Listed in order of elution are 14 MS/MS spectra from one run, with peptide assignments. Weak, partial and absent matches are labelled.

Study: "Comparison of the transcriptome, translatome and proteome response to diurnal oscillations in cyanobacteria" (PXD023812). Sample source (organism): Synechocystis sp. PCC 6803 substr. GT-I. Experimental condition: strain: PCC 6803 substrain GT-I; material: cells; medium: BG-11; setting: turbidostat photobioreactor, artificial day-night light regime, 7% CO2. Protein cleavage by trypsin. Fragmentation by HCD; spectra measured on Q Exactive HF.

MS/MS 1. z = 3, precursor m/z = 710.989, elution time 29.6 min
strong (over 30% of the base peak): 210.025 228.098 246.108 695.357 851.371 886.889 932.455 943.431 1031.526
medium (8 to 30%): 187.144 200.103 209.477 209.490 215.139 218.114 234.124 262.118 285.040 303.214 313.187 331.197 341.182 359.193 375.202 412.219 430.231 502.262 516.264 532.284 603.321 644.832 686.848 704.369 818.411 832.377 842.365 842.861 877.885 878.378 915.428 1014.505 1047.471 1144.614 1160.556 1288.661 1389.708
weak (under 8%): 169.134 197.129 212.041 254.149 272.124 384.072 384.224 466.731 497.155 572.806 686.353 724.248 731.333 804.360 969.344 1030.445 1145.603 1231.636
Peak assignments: none
Interpretation: not identified
Measured neutral mass: 2129.945 Da
Some peaks fit a peptide that may have been co-isolated: NFLNTTNDPNSGK [z=2] - 262.12 (b(2)), 375.20 (b(3)), 502.26 (y(5)), 731.33 (y(7)), 832.38 (y(8)), 1047.47 (y(10)), 1160.56 (y(11))

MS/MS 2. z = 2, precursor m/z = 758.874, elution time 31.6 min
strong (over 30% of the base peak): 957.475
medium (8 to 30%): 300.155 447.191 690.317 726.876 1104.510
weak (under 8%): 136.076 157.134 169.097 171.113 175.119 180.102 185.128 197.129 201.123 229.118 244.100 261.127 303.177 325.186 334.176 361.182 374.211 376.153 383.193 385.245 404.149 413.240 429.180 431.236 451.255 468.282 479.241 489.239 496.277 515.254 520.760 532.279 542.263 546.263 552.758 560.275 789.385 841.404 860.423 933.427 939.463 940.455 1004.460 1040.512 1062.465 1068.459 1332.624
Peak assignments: 957.48 (y(9)), 300.16 (b(3)), 690.32 (y(6)), 447.19 (internal ADLM(ox)), 726.88 (p-CH4SO++), 1104.51 (y(10)), 789.39 (y(7)), 560.28 (b(5)), 376.15 (internal DLM(ox)), 413.24 (b(4)), 431.24 (y(3)), 496.28 (b(5)-CH4SO), 385.25 (a(4)), 1040.51 (y(10)-CH4SO), 261.13 (internal LM(ox)), 860.42 (y(8)), 479.24 (y(9)++), 552.76 (y(10)++), 185.13 (b(2)), 175.12 (y(1)), 532.28 (a(5)), 157.13 (a(2)), 940.46 (y(9)-NH3), 229.12 (internal DL), 201.12 (internal DL-CO), 325.19 (internal PAVG), 546.26 (y(4)), 520.76 (y(10)-CH4SO++), 542.26 (b(5)-H2O), 303.18 (y(2)), 1332.62 (y(12)), 169.10 (internal PA), 939.46 (y(9)-H2O), 171.11 (internal AV)
Interpretation: IADLM(ox)PAVGSDQQR 0.99
Modified residues: oxidation on M5 | Elemental formula: C62H105N19O23S | Monoisotopic mass: 1515.7351 Da | Measured neutral mass: 1515.733 Da

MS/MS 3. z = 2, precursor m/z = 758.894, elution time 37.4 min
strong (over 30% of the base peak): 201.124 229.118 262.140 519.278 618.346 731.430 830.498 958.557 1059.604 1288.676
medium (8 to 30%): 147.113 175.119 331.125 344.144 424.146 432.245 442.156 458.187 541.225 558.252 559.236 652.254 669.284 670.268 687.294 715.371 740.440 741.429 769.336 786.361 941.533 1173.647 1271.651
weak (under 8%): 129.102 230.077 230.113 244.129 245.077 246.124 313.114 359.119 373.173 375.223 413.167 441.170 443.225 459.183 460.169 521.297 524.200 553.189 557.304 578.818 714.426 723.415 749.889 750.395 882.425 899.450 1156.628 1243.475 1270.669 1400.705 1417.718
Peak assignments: none
Interpretation: no confident match
Measured neutral mass: 1515.773 Da

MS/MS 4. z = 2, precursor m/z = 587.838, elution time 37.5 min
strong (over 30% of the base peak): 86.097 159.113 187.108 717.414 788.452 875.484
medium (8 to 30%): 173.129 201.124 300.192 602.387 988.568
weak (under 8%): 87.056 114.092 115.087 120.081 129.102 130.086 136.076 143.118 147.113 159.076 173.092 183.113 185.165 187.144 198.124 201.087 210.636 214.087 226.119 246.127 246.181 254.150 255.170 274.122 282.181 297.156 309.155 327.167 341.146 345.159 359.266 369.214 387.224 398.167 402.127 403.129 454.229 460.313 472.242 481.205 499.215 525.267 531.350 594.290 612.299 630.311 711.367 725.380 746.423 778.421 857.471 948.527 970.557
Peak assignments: none
Interpretation: no peptide assigned
Measured neutral mass: 1173.661 Da

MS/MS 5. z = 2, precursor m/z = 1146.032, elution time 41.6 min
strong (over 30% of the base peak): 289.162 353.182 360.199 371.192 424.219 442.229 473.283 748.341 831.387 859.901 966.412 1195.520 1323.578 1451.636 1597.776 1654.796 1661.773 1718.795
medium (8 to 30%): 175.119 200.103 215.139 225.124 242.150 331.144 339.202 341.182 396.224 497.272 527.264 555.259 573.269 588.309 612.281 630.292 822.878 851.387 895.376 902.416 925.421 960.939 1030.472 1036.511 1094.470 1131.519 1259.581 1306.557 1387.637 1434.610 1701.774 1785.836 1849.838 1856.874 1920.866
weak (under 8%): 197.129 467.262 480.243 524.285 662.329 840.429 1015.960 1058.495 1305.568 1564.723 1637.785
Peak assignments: 1718.80 (y(15)), 442.23 (b(4)), 353.18 (b(3)-H2O), 1661.77 (y(14)), 1195.52 (y(10)), 1323.58 (y(11)), 424.22 (b(4)-H2O), 1654.80 (y(15)-CH4SO), 966.41 (y(8)), 371.19 (b(3)), 859.90 (y(15)++), 1451.64 (y(12)), 360.20 (y(3)), 473.28 (y(4)), 748.34 (y(6)), 1597.78 (y(14)-CH4SO), 831.39 (y(14)++), 289.16 (y(2)), 1094.47 (y(9)), 895.38 (y(7)), 1849.84 (y(16)), 1131.52 (y(10)-CH4SO), 1259.58 (y(11)-CH4SO), 1387.64 (y(12)-CH4SO), 175.12 (y(1)), 902.42 (y(8)-CH4SO), 630.29 (b(6)), 200.10 (internal QA), 612.28 (b(6)-H2O), 1785.84 (y(16)-CH4SO), 396.22 (internal GPLQ), 339.20 (internal PLQ), 1306.56 (y(11)-NH3), 1701.77 (y(15)-NH3), 588.31 (y(5)), 925.42 (y(16)++), 822.88 (y(14)-NH3++), 1434.61 (y(12)-NH3), 573.27 (b(5)), 225.12 (b(2)-H2O), 215.14 (a(2)), 1030.47 (y(9)-CH4SO), 1920.87 (y(17)), 851.39 (y(15)-NH3++), 555.26 (b(5)-H2O), 960.94 (y(17)++), 331.14 (internal QAM), 242.15 (internal IQ), 1856.87 (y(17)-CH4SO), 467.26 (internal PLQQ), 840.43 (b(8)), 1305.57 (y(11)-H2O), 1015.96 (y(18)-H2O++), 1564.72 (y(13))
Interpretation: EIQAMGPLQQTQAM(ox)C(cam)DLANR 0.99
Modified residues: oxidation on M14 and carbamidomethylation on C15 | Elemental formula: C92H155N29O33S3 | Monoisotopic mass: 2290.0504 Da | Measured neutral mass: 2290.049 Da

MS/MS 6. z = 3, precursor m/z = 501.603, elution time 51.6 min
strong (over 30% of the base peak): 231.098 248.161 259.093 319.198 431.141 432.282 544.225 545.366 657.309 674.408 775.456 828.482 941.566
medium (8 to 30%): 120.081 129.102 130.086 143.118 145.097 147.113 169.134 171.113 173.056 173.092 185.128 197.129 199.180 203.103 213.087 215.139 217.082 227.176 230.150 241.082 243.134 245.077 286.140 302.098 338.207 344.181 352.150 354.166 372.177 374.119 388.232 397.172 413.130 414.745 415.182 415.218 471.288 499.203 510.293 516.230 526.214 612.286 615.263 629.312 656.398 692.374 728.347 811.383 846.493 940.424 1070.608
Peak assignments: 545.37 (y(5)), 775.46 (y(7)), 432.28 (y(4)), 674.41 (y(6)), 319.20 (y(3)), 544.23 (b(5)), 828.48 (y(8)-H2O), 248.16 (y(2)), 231.10 (internal TE), 657.31 (b(6)), 431.14 (internal GDEE), 941.57 (y(9)-H2O), 259.09 (internal EE), 846.49 (y(8)), 147.11 (y(1)), 302.10 (internal GDE), 374.12 (internal DEE), 203.10 (internal TE-CO), 245.08 (internal DE), 171.11 (b(2)), 286.14 (b(3)), 173.06 (internal GD), 526.21 (b(5)-H2O), 129.10 (y(1)-H2O), 516.23 (a(5)), 397.17 (b(4)-H2O), 344.18 (internal TEI), 415.18 (b(4)), 354.17 (internal EEL-H2O), 143.12 (a(2)), 173.09 (internal AT), 414.75 (y(8)-H2O++), 130.09 (y(1)-NH3), 372.18 (internal EEL), 215.14 (internal EL-CO), 728.35 (b(7)), 656.40 (y(6)-H2O), 217.08 (internal DE-CO), 243.13 (internal EL), 629.31 (a(6)), 145.10 (internal AT-CO), 388.23 (y(7)++), 230.15 (y(2)-H2O), 940.42 (b(9)-H2O), 185.13 (internal LA), 1070.61 (y(10)-H2O), 227.18 (internal IL), 241.08 (internal EE-H2O), 471.29 (y(9)-H2O++), 213.09 (internal TE-H2O), 199.18 (internal IL-CO), 415.22 (internal ELAT), 811.38 (b(8)-H2O)
Interpretation: LGDEELATEILATK 0.99
Modified residues: none | Elemental formula: C65H111N15O25 | Monoisotopic mass: 1501.7876 Da | Measured neutral mass: 1501.787 Da

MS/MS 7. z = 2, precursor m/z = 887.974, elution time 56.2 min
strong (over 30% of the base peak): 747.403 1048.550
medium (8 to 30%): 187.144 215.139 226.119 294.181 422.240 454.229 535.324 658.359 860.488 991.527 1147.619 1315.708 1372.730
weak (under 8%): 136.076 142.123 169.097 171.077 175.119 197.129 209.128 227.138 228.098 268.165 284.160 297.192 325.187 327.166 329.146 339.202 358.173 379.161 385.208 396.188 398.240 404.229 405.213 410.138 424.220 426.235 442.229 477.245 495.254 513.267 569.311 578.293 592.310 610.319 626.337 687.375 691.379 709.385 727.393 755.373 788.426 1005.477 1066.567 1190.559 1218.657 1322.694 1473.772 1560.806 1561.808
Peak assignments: 1048.55 (y(9)), 747.40 (y(6)), 1315.71 (y(12)), 1147.62 (y(10)), 860.49 (y(7)), 1372.73 (y(13)), 535.32 (y(4)), 991.53 (y(8)), 215.14 (b(2)), 187.14 (a(2)), 226.12 (internal GPA), 658.36 (y(12)++), 294.18 (y(2)), 422.24 (y(3)), 454.23 (internal PDLQ), 169.10 (internal PA), 1218.66 (y(11)), 284.16 (b(3)-H2O), 610.32 (b(7)-H2O), 709.39 (b(8)-H2O), 385.21 (b(4)-H2O), 325.19 (internal GPAV), 569.31 (internal PAVGML), 327.17 (internal TGPA), 442.23 (b(5)-H2O), 197.13 (b(2)-H2O), 268.17 (internal PAV), 727.39 (b(8)), 405.21 (y(3)-NH3), 1473.77 (y(14)), 1561.81 (y(15) isotope), 1560.81 (y(15)), 404.23 (y(3)-H2O)
Interpretation: LTSTGPAVGMLPDLQFK 0.99
Modified residues: none | Elemental formula: C80H131N19O24S | Monoisotopic mass: 1773.9335 Da | Measured neutral mass: 1773.933 Da

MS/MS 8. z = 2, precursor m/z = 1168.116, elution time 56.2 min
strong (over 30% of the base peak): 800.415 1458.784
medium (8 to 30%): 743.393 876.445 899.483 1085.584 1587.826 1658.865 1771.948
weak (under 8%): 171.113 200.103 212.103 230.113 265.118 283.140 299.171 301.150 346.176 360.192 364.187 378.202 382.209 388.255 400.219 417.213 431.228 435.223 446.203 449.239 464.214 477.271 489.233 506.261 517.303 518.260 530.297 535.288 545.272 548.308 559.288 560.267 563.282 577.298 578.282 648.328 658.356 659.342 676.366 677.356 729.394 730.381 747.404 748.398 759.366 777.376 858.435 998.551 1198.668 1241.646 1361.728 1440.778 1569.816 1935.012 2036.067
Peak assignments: none
Interpretation: unknown
Measured neutral mass: 2334.217 Da

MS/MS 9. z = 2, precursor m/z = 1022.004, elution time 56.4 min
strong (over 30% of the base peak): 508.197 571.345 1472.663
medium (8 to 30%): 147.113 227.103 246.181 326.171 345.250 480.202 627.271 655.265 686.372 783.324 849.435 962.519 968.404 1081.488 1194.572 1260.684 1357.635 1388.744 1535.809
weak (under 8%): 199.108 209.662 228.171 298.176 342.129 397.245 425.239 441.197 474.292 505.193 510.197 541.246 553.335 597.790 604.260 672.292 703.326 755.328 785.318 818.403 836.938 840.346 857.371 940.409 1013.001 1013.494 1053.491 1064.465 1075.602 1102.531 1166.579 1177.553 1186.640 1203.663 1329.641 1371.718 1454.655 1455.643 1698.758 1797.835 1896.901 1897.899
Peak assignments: none
Interpretation: unknown
Measured neutral mass: 2041.993 Da

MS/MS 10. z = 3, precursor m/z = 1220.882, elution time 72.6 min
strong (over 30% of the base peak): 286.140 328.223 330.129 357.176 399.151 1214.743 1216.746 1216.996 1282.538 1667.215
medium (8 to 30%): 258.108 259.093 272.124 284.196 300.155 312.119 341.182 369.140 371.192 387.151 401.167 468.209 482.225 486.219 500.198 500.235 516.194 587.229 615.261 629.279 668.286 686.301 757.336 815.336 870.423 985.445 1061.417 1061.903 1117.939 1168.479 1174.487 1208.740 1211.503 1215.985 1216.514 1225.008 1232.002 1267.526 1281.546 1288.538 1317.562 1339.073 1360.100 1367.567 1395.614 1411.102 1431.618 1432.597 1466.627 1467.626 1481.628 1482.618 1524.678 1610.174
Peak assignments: none
Interpretation: no reliable match
Measured neutral mass: 3659.624 Da

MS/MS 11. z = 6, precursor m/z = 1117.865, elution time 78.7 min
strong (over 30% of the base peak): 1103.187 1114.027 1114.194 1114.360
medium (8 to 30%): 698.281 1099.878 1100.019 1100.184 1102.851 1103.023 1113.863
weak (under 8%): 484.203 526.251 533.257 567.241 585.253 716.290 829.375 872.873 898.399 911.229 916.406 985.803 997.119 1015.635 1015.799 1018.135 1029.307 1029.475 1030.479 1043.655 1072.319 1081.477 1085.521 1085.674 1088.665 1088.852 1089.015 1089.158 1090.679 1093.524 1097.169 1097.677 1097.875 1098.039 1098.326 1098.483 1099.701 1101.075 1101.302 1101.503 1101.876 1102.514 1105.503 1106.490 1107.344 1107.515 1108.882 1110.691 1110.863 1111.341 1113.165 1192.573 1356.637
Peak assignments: none
Interpretation: no reliable match
Measured neutral mass: 6701.146 Da

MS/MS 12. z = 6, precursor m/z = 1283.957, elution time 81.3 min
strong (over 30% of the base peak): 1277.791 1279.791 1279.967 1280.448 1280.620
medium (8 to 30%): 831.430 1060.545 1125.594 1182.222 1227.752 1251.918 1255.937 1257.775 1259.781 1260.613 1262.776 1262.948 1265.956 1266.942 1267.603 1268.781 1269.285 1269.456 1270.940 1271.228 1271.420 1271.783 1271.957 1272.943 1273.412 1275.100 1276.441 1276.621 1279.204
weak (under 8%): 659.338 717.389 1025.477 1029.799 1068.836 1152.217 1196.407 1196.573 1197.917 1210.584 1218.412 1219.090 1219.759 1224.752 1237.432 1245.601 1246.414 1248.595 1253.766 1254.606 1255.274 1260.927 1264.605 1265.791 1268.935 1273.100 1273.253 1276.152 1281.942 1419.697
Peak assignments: none
Interpretation: no peptide assigned
Measured neutral mass: 7697.698 Da

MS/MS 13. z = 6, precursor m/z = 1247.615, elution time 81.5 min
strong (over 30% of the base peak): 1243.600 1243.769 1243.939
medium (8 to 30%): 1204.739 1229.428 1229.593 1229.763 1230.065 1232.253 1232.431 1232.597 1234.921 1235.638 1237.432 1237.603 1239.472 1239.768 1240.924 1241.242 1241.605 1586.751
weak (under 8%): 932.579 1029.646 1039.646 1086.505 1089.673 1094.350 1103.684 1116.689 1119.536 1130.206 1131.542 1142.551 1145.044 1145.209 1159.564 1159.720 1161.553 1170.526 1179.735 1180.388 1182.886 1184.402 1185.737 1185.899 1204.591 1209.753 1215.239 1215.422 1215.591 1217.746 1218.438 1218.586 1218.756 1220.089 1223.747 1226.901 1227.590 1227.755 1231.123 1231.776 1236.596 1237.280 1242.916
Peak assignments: none
Interpretation: not identified
Measured neutral mass: 7479.646 Da

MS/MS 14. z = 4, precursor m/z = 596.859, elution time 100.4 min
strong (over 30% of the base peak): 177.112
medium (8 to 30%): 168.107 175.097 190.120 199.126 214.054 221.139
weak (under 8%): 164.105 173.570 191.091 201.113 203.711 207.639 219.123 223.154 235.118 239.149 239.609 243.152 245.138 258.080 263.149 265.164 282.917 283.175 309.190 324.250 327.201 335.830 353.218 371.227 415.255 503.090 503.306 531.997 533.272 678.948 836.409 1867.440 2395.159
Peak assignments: none
Interpretation: unidentified
Measured neutral mass: 2383.407 Da